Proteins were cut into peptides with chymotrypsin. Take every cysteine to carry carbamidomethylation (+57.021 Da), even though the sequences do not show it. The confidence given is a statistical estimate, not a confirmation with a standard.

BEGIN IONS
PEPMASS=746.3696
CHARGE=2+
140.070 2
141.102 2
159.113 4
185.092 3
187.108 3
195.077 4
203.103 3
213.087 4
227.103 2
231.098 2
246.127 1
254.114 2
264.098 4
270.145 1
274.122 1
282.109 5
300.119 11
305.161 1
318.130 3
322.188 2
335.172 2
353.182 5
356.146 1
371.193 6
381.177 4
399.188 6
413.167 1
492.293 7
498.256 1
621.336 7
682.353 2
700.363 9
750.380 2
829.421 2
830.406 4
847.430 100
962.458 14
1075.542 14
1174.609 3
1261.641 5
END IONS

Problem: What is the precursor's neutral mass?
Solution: 1490.725 Da, which is the difference m/z − 1.00728 multiplied by 2.

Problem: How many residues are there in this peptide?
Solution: The peptide has 13 residues.

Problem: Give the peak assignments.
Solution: 159.11 is internal-SV-CO | 187.11 is internal-SV | 203.10 is a2 | 213.09 is b2-H2O | 227.10 is internal-PE | 231.10 is b2 | 300.12 is b3-H2O | 305.16 is y2-NH3 | 318.13 is b3 | 322.19 is y2 | 356.15 is internal-PEE | 399.19 is b4-H2O | 413.17 is internal-PEEG | 492.29 is y4 | 621.34 is y5 | 682.35 is internal-PEEGIR | 750.38 is y6 | 829.42 is y7-H2O | 830.41 is y7-NH3 | 847.43 is y7 | 962.46 is y8 | 1075.54 is y9 | 1174.61 is y10 | 1261.64 is y11

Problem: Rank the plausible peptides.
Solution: ETSVLDPEEGIRF (99%)